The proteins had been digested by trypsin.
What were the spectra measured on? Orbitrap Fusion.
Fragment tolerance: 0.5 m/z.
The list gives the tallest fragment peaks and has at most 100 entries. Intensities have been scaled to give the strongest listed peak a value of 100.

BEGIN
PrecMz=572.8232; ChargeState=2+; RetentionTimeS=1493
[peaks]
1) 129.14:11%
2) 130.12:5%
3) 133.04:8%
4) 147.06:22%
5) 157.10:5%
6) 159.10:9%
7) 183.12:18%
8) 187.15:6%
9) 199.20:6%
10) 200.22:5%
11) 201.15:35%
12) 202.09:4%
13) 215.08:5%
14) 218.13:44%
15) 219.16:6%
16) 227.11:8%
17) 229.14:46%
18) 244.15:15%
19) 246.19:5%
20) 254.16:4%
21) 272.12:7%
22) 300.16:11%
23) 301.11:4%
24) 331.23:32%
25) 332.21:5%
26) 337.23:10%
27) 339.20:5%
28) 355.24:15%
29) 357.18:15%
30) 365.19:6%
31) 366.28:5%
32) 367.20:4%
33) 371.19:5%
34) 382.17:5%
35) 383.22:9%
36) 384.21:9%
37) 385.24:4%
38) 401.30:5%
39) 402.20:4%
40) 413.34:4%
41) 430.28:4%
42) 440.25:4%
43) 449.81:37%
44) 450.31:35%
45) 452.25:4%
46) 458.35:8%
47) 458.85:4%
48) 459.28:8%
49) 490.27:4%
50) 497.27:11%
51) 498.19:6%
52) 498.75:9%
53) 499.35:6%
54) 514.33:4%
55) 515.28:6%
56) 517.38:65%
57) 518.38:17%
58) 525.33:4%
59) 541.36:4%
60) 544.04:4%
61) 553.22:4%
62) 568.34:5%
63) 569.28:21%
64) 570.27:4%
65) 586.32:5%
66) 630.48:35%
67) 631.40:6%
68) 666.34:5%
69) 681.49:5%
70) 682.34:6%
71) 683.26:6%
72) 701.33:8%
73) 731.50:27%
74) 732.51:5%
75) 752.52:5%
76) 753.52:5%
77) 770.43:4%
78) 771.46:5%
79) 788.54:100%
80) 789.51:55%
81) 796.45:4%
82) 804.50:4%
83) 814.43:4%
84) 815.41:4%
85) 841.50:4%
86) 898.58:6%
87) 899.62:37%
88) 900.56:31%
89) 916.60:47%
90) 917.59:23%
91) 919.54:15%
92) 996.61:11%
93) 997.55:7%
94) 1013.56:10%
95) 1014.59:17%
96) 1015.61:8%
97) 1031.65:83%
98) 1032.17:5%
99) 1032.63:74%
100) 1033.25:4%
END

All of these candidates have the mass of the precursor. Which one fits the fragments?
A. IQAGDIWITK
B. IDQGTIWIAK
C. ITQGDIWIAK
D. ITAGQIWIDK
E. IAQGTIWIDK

Answer: B

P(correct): 99%
Fragment assignments:
mz,ion
129.14,y1-H2O
147.06,y1
159.10,W immonium
201.15,a2
218.13,y2
229.14,b2
331.23,y3
339.20,b3-H2O
357.18,b3
497.27,b5-H2O
515.28,b5
517.38,y4
518.38,y4 M+1
630.48,y5
631.40,y5 M+1
731.50,y6
732.51,y6 M+1
770.43,y7-H2O
771.46,y7-NH3
788.54,y7
789.51,y7 M+1
796.45,b7-H2O
814.43,b7
898.58,y8-H2O
916.60,y8
917.59,y8 M+1
1013.56,y9-H2O
1014.59,y9-NH3
1015.61,y9-NH3 M+1
1031.65,y9